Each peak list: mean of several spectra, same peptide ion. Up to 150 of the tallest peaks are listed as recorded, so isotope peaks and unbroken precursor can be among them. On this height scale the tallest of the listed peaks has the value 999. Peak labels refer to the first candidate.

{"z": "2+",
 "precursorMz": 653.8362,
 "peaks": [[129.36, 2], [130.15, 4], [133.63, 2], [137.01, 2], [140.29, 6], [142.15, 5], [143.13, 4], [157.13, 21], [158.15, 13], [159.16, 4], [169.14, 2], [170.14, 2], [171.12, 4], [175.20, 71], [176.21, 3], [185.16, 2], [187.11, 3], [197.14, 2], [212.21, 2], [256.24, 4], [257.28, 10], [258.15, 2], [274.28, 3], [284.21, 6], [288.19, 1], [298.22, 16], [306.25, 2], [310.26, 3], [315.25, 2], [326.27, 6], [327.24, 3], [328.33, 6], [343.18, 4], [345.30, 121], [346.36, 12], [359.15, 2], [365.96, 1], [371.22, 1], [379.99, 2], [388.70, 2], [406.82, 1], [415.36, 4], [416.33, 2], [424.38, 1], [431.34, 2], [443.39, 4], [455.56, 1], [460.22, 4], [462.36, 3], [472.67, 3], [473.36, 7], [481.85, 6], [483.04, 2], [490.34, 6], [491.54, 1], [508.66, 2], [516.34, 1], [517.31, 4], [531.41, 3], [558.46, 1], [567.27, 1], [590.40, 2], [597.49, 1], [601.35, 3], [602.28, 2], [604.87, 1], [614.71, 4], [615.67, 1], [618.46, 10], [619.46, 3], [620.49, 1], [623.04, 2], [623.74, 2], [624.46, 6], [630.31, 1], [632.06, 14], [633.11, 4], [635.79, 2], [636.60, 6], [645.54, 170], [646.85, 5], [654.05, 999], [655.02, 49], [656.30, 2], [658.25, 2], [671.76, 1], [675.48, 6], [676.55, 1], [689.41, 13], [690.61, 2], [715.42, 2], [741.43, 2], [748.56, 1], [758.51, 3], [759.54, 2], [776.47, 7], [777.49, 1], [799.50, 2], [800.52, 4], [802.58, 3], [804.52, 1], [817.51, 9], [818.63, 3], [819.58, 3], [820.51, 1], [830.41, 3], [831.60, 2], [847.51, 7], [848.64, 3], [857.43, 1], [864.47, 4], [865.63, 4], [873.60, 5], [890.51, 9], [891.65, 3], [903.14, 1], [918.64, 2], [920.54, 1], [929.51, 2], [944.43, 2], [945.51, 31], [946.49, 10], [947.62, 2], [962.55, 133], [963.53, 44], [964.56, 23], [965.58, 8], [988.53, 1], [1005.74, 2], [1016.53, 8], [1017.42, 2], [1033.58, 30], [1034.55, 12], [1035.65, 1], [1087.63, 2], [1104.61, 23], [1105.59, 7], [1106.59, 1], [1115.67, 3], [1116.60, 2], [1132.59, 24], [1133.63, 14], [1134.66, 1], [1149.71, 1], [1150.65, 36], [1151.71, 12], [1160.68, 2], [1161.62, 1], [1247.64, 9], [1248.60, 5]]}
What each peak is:
175.20	y1
345.30	y3
460.22	y4
689.41	y7
817.51	y8
964.56	y9
1150.65	y10
343.18	b2
490.34	b3
618.46	b4
675.48	b5
776.47	b6
847.51	b7
962.55	b8
1033.58	b9
1132.59	b10
157.13	y1-H2O
256.24	y2-H2O
328.33	y3-NH3
443.39	y4-NH3
800.52	y8-NH3
326.27	b2-NH3
473.36	b3-NH3
945.51	b8-NH3
1016.53	b9-NH3
1115.67	b10-NH3
462.36	a3
1104.61	a10
491.54	b3 isotope
619.46	b4 isotope
676.55	b5 isotope
777.49	b6 isotope
818.63	y8 isotope
848.64	b7 isotope
946.49	b8-NH3 isotope
963.53	b8 isotope
965.58	y9 isotope
1017.42	b9-NH3 isotope
1034.55	b9 isotope
1116.60	b10-NH3 isotope
1133.63	b10 isotope
1151.71	y10 isotope
Best candidate: RWFQGTADAVR
Estimated probability: 99%
Elemental formula: C58H87N19O16; Theoretical neutral mass: 1305.6578 Da; Matched intensity: 32%; Stretches of unproven order: none

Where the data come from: Organism of origin: Zea mays. Ions fragmented via HCD. Fragments were measured at unit resolution, so match them within 0.5 m/z.